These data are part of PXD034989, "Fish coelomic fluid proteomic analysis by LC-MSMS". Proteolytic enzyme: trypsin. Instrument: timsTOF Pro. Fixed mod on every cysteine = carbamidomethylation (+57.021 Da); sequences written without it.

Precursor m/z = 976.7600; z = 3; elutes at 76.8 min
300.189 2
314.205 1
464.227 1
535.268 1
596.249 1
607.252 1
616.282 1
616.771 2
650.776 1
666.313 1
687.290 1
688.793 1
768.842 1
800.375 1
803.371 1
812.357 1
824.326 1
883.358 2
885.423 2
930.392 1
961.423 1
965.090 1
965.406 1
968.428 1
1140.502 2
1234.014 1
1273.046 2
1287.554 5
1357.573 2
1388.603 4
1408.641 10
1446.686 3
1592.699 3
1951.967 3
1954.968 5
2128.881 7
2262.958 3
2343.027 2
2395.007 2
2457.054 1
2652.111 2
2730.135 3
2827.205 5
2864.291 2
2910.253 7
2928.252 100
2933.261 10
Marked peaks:
| m/z | ion |
|---|---|
| 464.23 | y(3) |
| 535.27 | y(4) |
| 666.31 | y(5) |
| 803.37 | y(6) |
| 1140.50 | y(9) |
| 1287.55 | y(10) |
| 1388.60 | y(11) |
| 1592.70 | y(13) |
| 2128.88 | y(18) |
| 2343.03 | y(20) |
| 2457.05 | y(21) |
| 2730.14 | y(24) |
| 2827.21 | y(25) |
| 687.29 | b(7) |
| 800.38 | b(8) |
| 2262.96 | b(21) |
| 2928.25 | precursor |
Best candidate: TPGESNTLSCTTSGFTFSSYHMAWMK, almost certain
Elemental formula: C127H186N32O42S3 | Monoisotopic mass: 2927.2565 Da | Explained intensity: 66% | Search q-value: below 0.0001 | Observed mass: 2927.258 Da | Stretches of unproven order: G3-S5, S9-S13, G14-F15, S18-Y20, W24-K26
Further peaks fit a co-eluting peptide: VSIIEPSEIVEFNECGK (2+, m/z 975.48): b(3) 300.19, y(5) 607.25, y(7) 883.36, y(12) 1408.64